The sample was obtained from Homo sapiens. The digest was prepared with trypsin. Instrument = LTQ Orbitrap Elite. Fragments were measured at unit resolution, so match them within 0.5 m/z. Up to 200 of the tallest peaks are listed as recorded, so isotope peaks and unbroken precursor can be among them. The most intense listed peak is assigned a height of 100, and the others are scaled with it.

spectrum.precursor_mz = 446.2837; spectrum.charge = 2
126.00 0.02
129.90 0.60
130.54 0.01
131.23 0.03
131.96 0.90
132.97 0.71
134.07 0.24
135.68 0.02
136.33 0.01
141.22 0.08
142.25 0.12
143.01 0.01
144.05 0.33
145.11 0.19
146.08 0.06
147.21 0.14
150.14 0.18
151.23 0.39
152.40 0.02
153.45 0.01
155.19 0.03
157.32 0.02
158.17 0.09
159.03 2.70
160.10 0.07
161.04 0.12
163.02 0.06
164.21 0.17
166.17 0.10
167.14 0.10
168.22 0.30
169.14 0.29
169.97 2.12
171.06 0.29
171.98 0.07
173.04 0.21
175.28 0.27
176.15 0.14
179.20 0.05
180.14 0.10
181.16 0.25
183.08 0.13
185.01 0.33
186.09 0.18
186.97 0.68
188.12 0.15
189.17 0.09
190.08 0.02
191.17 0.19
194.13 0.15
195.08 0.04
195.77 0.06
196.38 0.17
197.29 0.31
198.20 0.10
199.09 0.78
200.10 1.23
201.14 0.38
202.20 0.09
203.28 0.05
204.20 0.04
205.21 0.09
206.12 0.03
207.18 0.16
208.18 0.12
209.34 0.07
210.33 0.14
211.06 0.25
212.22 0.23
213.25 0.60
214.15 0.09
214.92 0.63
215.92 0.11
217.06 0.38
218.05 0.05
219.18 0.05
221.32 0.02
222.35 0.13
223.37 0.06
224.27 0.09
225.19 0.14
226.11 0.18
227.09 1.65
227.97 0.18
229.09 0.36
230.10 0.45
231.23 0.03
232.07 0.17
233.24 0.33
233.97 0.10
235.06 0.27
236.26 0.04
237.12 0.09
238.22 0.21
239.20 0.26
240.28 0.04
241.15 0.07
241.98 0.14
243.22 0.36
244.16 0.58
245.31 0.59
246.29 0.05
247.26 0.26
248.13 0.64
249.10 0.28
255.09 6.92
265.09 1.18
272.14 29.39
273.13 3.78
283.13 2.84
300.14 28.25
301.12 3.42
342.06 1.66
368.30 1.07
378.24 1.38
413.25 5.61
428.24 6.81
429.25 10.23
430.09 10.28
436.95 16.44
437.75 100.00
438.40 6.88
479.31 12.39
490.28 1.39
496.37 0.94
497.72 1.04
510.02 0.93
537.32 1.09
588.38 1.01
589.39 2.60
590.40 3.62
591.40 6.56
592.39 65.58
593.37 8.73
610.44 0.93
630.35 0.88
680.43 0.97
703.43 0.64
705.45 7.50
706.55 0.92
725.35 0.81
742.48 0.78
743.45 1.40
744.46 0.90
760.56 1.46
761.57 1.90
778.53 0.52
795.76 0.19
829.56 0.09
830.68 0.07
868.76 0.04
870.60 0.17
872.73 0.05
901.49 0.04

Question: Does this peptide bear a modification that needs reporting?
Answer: Affirmative: a SILAC label on K7.

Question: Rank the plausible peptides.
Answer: WLITLNK[+4.0251]
Estimated probability: 0.99
Other contenders: n/a

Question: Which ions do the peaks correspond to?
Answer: y4 479.31 | y5 592.39 | y6 705.45 | b2 300.14 | b3 413.25 | b2-NH3 283.13 | a2 272.14 | precursor-H2O²⁺ 437.75 | y5 13C 593.37 | y6 13C 706.55

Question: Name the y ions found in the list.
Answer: y4, y5 and y6.

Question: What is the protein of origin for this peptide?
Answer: Eukaryotic translation initiation factor 4E (EIF4E, P06730), residues 113 to 119.

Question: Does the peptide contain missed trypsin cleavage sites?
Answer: None were missed.